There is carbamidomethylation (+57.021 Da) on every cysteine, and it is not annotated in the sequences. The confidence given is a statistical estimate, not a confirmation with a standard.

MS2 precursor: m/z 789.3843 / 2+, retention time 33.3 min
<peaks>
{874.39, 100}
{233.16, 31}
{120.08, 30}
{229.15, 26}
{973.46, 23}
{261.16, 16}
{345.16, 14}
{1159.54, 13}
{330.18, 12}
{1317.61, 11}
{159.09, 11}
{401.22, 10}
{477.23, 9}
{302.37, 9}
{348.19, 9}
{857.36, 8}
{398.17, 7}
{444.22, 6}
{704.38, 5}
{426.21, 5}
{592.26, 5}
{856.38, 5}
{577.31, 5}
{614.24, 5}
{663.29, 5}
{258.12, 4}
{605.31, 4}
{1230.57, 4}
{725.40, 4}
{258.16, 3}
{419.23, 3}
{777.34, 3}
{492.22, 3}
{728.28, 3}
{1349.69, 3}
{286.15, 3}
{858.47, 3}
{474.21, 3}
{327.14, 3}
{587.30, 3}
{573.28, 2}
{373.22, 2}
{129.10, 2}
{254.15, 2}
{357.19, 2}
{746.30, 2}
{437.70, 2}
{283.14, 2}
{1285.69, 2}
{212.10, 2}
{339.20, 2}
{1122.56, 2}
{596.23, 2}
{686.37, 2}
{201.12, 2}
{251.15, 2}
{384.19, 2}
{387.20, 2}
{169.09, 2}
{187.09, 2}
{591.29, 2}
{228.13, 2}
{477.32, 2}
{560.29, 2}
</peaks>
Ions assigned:
mz,ion
477.23,y(4)
592.26,y(5)
663.29,y(6)
777.34,y(7)
874.39,y(8)
437.70,y(8)++
973.46,y(9)
1159.54,y(10)
1230.57,y(11)
261.16,b(2)
348.19,b(3)
419.23,b(4)
605.31,b(5)
704.38,b(6)
1317.61,b(12)
129.10,y(1)-H2O
856.38,y(8)-H2O
857.36,y(8)-NH3
330.18,b(3)-H2O
401.22,b(4)-H2O
587.30,b(5)-H2O
686.37,b(6)-H2O
233.16,a(2)
577.31,a(5)
201.12,int LS
212.10,int PN
258.12,int AW
258.16,int WV-CO
283.14,int PNA
286.15,int WV
327.14,int SAW-H2O
345.16,int SAW
357.19,int AWV
398.17,int PNAD
444.22,int SAWV
614.24,int PNADSE
120.08,Imm-F
159.09,Imm-W
Suggested sequence: FLSAWVPNADSENK
P(correct): 99%
Chemical formula: C71H104N18O23; Monoisotopic mass: 1576.7522 Da; Error: +1.2 ppm; Backbone bonds with an ion: 10 of 13; Protein match: Membrane protein insertase YidC (yidC, Q5ZR81); Protein's organism: Legionella pneumophila; Residues the ladder does not order: F1-L2, S11-E12, N13-K14

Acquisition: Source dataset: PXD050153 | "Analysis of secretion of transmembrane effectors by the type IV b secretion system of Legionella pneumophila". Sample species: Legionella pneumophila. Proteolysis was carried out with trypsin. MS instrument: Q Exactive | fragmentation: HCD.